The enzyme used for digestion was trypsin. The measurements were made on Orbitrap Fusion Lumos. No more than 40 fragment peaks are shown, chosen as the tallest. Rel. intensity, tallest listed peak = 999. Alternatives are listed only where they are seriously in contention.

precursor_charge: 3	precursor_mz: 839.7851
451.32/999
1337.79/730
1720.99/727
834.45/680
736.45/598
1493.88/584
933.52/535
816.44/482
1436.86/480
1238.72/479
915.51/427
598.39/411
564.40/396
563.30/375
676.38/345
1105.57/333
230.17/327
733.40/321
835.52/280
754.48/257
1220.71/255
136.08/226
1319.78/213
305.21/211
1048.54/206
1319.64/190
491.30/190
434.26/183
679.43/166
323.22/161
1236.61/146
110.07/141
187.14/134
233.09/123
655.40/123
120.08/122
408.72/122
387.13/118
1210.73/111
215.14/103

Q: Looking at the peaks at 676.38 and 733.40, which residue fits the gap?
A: It works out to 57.02, which fits glycine (G) (residue mass 57.02).

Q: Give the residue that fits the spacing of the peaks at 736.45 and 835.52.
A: The spacing of 99.07 matches valine (V), whose residue mass is 99.07.

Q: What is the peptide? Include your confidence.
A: (+304.21)-EELGTVN(+0.98)GMTITMVGDLK(+304.21)
Confidence: confident, 99%

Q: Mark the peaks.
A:
m/z 187.14: internal TI-CO
m/z 215.14: internal TI
m/z 233.09: internal MT
m/z 305.21: cleaved tag
m/z 434.26: b1
m/z 451.32: y1
m/z 563.30: b2
m/z 564.40: y2
m/z 676.38: b3
m/z 679.43: y3
m/z 733.40: b4
m/z 736.45: y4
m/z 816.44: b5-H2O
m/z 834.45: b5
m/z 835.52: y5
m/z 915.51: b6-H2O
m/z 933.52: b6
m/z 1048.54: b7
m/z 1105.57: b8
m/z 1236.61: b9
m/z 1319.64: b10-H2O